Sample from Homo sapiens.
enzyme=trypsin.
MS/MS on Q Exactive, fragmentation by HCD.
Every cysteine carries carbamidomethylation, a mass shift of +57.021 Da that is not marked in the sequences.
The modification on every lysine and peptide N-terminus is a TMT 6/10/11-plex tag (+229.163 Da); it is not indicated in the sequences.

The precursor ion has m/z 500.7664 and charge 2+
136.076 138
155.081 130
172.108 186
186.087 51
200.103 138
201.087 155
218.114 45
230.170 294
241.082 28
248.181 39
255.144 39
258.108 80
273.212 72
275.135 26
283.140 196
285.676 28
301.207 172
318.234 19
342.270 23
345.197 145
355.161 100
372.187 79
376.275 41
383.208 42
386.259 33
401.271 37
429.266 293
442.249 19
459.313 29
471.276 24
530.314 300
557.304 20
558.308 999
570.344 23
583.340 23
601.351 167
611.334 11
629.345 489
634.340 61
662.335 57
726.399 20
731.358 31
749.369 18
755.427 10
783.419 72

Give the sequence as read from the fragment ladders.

With a charge of 2+, the precursor at m/z 500.7664 amounts to 999.518 Da as a neutral molecule.

y series (read from the C-terminus; start 19.018, water plus a proton):
y2 218.114: +199.096 = a gap that fits A + Q (order open)
y3 275.135: +57.021 = G
y4 372.187: +97.052 = P
Beyond the last y ion, up to the whole peptide (MH+): 628.34 = an unread stretch

b series read N-terminus first; origin at a proton (1.007):
b1 301.207: +300.200 = A with the terminal +229.16
b2 429.266: +128.059 = Q
b3 558.308: +129.042 = E
b4 629.345: +71.037 = A
b5 726.399: +97.054 = P
b6 783.419: +57.020 = G
From the final b ion to the full peptide (MH+, water subtracted): 199.10 = a gap that fits A + Q (order open)

The steps fix AQEAPG<gap 199.096>, where a mass stands for residues that they leave open.

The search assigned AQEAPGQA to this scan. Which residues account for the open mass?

199.096 = QA (calculated 199.096)
Calculated mass 999.519 Da; observed 999.518 Da.

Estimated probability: 0.99
Matched peaks: y2 at 218.114; y3 at 275.135; y4 at 372.187; b1 at 301.207; b2 at 429.266; b3 at 558.308; b4 at 629.345; b5 at 726.399; b6 at 783.419; y2-H2O at 200.103; y2-NH3 at 201.087; y3-NH3 at 258.108; y4-NH3 at 355.161; b4-H2O at 611.334; a1 at 273.212; a2 at 401.271; a3 at 530.314; a4 at 601.351; a6 at 755.427; int(PG) at 155.081; int(GQ) at 186.087; int(PGQ) at 283.140; tag ion at 230.170